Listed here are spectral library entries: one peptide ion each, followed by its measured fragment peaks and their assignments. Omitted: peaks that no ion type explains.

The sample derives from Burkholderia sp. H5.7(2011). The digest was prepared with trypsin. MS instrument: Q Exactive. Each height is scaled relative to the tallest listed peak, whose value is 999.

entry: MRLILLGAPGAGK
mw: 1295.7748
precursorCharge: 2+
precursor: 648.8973
ms2:
  112.087: 29  # immonium R-NH3
  129.103: 521  # y1-H2O
  130.087: 161  # y1-NH3
  147.113: 234  # y1
  186.124: 102  # y2-H2O
  187.108: 55  # y2-NH3
  204.135: 478  # y2
  226.119: 145  # int. GAP
  271.121: 100  # b2-NH3
  275.172: 178  # y3
  283.140: 120  # int. GAPG
  288.150: 53  # b2
  332.195: 92  # y4
  384.208: 61  # b3-NH3
  429.246: 987  # y5
  500.283: 59  # y6
  514.319: 66  # b4
  557.306: 150  # y7
  627.406: 111  # b5
  640.381: 184  # precursor-NH3++
  670.387: 74  # y8
  712.491: 60  # a6
  740.485: 172  # b6
  783.479: 59  # y9
  797.509: 254  # b7
  840.552: 541  # a8
  868.546: 999  # b8
  1022.618: 140  # b10
  1065.661: 244  # a11
  1093.660: 213  # b11
  1150.686: 157  # b12
Match probability: 99%